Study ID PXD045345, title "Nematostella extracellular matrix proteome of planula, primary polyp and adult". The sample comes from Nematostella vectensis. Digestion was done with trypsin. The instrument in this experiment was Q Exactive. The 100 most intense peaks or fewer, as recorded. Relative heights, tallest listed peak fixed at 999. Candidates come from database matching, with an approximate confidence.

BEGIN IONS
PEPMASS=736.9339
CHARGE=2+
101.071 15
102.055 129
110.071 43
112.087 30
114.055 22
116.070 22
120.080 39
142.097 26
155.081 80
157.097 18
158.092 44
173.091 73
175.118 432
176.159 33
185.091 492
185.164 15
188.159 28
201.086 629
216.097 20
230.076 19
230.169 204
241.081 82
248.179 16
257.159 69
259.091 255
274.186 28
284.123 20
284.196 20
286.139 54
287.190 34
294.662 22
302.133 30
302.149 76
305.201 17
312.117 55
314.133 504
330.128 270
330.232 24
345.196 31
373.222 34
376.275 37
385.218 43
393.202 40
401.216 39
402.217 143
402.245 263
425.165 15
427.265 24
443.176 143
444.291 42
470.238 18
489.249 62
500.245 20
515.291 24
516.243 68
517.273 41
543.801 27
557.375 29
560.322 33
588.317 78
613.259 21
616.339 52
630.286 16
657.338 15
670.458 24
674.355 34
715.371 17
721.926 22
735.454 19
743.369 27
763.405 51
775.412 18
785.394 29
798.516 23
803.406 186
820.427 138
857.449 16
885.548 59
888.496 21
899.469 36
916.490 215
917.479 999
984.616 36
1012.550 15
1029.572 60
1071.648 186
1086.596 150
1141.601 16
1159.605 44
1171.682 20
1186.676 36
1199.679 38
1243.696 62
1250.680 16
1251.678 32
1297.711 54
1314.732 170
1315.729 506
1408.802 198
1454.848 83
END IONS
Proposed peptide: (tmt)-GDSVSQLLGIVR
Estimated confidence: 99%
Mods: a TMT 6/10/11-plex tag on the N-terminus | Chemical formula: C61[13C]4H114N17[15N]O20 | Theoretical neutral mass: 1471.8561 Da | Cleavages seen: 11 of 11 | Protein: AAA+ ATPase domain-containing protein (NEMVEDRAFT_v1g244806, A7SF03) | Protein positions: 598-609 | Neutral mass: 1471.853 Da
Peak labels: y1 175.12 | b7 916.49 | whole tag 230.17 | y10 1071.65 | b6 803.41 | b9 1086.60 | b2 402.22 | b4 588.32 | y2-NH3 257.16 | b3 489.25 | b8 1029.57 | y8 885.55 | y1-NH3 158.09 | y4 444.29 | b10 1199.68 | y9 984.62 | b7-NH3 899.47 | y11 1186.68 | b1 287.19 | a4 560.32 | internal DSV 302.13 | immonium R-NH3 112.09 | b6-H2O 785.39 | y5 557.38 | y2 274.19 | y4-NH3 427.27 | y6 670.46 | y7 798.52 | a7 888.50 | a10 1171.68 | internal LLG 284.20 | internal DSV-H2O 284.12 | a6 775.41 | b5-H2O 657.34 | immonium Q 101.07 | b8-NH3 1012.55